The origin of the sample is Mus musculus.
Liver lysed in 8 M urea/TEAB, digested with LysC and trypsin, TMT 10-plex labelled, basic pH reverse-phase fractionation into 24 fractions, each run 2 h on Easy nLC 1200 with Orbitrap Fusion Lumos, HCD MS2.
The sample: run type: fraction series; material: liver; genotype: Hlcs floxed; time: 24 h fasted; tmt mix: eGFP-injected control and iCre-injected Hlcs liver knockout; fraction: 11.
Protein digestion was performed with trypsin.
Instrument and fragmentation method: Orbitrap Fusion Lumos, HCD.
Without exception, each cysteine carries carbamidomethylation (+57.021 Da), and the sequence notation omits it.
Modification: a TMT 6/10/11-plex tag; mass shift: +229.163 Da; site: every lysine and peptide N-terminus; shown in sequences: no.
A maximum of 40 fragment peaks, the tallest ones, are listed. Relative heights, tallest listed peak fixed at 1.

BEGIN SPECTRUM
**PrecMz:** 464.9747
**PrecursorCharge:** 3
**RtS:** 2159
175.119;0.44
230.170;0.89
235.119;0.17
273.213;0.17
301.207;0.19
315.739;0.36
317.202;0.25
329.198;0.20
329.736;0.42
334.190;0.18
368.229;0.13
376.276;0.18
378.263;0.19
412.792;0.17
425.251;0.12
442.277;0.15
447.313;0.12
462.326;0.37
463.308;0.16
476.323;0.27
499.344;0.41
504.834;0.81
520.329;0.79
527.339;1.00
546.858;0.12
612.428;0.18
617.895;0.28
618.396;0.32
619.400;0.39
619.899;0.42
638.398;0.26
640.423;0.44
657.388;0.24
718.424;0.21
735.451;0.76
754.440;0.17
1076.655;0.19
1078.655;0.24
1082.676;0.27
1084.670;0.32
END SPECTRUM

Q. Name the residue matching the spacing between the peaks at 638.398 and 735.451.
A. Delta = 97.053; match: proline (P) (residue mass 97.053).

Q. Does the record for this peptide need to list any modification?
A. The answer is no.

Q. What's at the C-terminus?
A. Arginine, symbol R.

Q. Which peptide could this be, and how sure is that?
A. AKPPVGPLR - very high

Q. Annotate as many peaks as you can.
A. 175.12 -> y1 +R; 442.28 -> y4 +GPL; 638.40 -> y6 +PV; 735.45 -> y7 +P; 368.23 -> y7²⁺; 546.86 -> y8²⁺ +K; 301.21 -> b1 +A; 329.74 -> b2²⁺ +K; 378.26 -> b3²⁺ +P; 476.32 -> b5²⁺ +PV; 504.83 -> b6²⁺ +G; 425.25 -> y4-NH3; 718.42 -> y7-NH3; 273.21 -> a1; 230.17 -> whole tag

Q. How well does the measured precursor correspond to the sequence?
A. That is an error of +0.3 ppm, since the calculated m/z is 464.9746.

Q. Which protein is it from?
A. Acylcarnitine hydrolase (Ces2c, Q91WG0), residues 66 to 74; it is shared, with other genes numbering 5.

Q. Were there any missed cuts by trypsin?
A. Zero.